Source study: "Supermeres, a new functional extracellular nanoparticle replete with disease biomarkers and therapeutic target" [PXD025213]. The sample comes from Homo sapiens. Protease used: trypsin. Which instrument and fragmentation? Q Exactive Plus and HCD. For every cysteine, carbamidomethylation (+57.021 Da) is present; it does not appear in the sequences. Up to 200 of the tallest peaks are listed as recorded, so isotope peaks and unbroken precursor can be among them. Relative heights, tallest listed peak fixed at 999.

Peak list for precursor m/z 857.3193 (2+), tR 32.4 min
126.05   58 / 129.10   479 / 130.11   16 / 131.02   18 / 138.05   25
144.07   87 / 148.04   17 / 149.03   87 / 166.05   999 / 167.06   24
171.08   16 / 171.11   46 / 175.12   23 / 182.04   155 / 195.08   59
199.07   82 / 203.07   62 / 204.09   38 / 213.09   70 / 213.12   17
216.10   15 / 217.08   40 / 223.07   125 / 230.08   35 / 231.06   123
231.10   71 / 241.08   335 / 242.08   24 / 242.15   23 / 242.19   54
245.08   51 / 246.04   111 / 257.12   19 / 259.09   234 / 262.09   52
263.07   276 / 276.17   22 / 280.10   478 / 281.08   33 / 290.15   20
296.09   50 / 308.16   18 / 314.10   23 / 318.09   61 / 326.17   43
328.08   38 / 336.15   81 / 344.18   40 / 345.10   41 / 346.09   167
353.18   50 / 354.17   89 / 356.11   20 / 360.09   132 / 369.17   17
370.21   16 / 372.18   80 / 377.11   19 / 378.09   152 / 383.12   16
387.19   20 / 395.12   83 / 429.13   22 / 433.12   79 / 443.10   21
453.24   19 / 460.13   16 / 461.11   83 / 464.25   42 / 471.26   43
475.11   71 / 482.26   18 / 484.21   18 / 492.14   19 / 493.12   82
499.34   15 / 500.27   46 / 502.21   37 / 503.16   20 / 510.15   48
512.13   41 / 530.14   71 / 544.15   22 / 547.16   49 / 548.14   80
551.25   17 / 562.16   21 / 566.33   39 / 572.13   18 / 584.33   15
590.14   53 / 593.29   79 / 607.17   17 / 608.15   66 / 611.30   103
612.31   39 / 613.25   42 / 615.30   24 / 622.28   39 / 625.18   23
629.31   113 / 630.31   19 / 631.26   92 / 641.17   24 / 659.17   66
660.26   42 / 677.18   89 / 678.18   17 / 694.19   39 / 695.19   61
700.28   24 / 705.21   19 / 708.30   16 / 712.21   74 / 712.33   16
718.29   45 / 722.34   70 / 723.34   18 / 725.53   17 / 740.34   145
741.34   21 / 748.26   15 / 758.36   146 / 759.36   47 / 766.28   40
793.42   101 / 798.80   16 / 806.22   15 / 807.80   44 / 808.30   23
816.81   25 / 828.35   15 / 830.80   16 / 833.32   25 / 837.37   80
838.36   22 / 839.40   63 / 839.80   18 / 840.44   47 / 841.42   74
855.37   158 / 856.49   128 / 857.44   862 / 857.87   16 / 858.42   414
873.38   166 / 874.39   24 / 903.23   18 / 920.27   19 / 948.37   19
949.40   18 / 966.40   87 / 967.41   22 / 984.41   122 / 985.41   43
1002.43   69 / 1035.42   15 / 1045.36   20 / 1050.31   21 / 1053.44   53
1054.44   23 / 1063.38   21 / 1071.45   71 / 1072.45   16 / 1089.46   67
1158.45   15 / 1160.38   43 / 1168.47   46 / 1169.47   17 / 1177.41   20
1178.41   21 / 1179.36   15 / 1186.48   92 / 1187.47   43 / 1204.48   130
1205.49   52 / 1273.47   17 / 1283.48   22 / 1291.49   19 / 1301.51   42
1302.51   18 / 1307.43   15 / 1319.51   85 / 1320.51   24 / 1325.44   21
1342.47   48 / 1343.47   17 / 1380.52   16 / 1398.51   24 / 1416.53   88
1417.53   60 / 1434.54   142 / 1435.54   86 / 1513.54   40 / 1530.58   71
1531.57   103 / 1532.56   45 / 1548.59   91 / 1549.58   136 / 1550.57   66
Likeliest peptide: (ac)-ESLKEEDESDDDNM(ox)
Assignment confidence: 25%
Could also be: none of these, 75%
Assigned peaks: 166.05 (y_1), 280.10 (y_2), 395.12 (y_3), 510.15 (y_4), 625.18 (y_5), 712.21 (y_6), 1342.47 (y_11), 259.09 (b_2), 372.18 (b_3), 500.27 (b_4), 629.31 (b_5), 758.36 (b_6), 873.38 (b_7), 1002.43 (b_8), 1089.46 (b_9), 1204.48 (b_10), 1319.51 (b_11), 660.26 (b_11²⁺), 1434.54 (b_12), 1548.59 (b_13), 148.04 (y_1-H2O), 216.10 (y_2-CH4SO), 262.09 (y_2-H2O), 263.07 (y_2-NH3), 377.11 (y_3-H2O), 378.09 (y_3-NH3), 492.14 (y_4-H2O), 493.12 (y_4-NH3), 607.17 (y_5-H2O), 608.15 (y_5-NH3), 694.19 (y_6-H2O), 695.19 (y_6-NH3), 1325.44 (y_11-NH3), 241.08 (b_2-H2O), 354.17 (b_3-H2O), 482.26 (b_4-H2O), 611.30 (b_5-H2O), 740.34 (b_6-H2O), 855.37 (b_7-H2O), 984.41 (b_8-H2O), 1071.45 (b_9-H2O), 1186.48 (b_10-H2O), 1416.53 (b_12-H2O), 1530.58 (b_13-H2O), 766.28 (b_13-NH3²⁺), 144.07 (a_1), 231.10 (a_2), 344.18 (a_3), 199.07 (int ES-H2O), 203.07 (int SD), 217.08 (int ES), 230.08 (int DN), 231.06 (int DD), 242.19 (int LK), 245.08 (int ED), 318.09 (int SDD), 345.10 (int DDN), 346.09 (int DDD), 369.17 (int KEE-H2O), 387.19 (int KEE), 433.12 (int SDDD), 460.13 (int DDDN), 502.21 (int KEED), 503.16 (int EEDE), 167.06 (y_1 isotope), 242.08 (b_2-H2O isotope), 612.31 (b_5-H2O isotope), 741.34 (b_6-H2O isotope), 759.36 (b_6 isotope), 874.39 (b_7 isotope), 985.41 (b_8-H2O isotope), 1072.45 (b_9-H2O isotope), 1187.47 (b_10-H2O isotope), 1205.49 (b_10 isotope), 1320.51 (b_11 isotope), 1343.47 (y_11 isotope), 1417.53 (b_12-H2O isotope), 1435.54 (b_12 isotope), 1531.57 (b_13-H2O isotope), 1549.58 (b_13 isotope)